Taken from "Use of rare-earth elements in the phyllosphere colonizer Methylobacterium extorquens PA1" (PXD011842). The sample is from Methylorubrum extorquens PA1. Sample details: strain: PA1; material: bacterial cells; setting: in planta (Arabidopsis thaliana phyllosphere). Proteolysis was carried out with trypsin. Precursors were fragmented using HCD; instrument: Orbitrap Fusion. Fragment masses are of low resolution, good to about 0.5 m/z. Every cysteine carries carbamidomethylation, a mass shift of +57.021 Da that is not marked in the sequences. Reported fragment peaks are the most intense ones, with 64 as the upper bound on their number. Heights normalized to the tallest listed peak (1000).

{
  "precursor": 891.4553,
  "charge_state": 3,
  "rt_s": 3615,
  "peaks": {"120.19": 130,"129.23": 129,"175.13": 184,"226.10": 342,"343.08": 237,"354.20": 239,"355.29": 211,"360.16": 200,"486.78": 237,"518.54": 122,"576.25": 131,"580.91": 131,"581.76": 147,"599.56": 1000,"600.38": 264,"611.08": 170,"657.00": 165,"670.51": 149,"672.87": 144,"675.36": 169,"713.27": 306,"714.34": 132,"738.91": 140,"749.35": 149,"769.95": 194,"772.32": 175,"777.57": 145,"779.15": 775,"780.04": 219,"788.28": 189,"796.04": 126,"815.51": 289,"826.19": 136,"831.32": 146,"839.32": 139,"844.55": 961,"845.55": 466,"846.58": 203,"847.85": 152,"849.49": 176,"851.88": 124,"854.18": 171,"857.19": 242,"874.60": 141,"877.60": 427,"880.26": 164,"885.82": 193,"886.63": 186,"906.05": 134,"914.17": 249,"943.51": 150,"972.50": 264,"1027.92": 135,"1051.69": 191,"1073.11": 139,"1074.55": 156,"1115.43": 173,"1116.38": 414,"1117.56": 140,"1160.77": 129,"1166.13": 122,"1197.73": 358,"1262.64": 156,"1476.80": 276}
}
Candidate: [Carbamyl]-ADITCNKNGVPFDPQKPTITSGIR 0.30
Precursor neutral mass: 2671.344 Da
Identified fragments: [(599.56, "y11^2"), (844.55, "y8"), (779.15, "y14^2"), (845.55, "y8+i"), (1116.38, "b10"), (1197.73, "y11"), (972.50, "y9"), (914.17, "y17^2"), (857.19, "y16^2"), (343.08, "b3"), (486.78, "y9^2"), (885.82, "p-H2O^3"), (175.13, "y1"), (1115.43, "y20^2"), (657.00, "y12^2"), (1117.56, "b10+i"), (576.25, "a5"), (120.19, "F immonium"), (796.04, "b22^3")]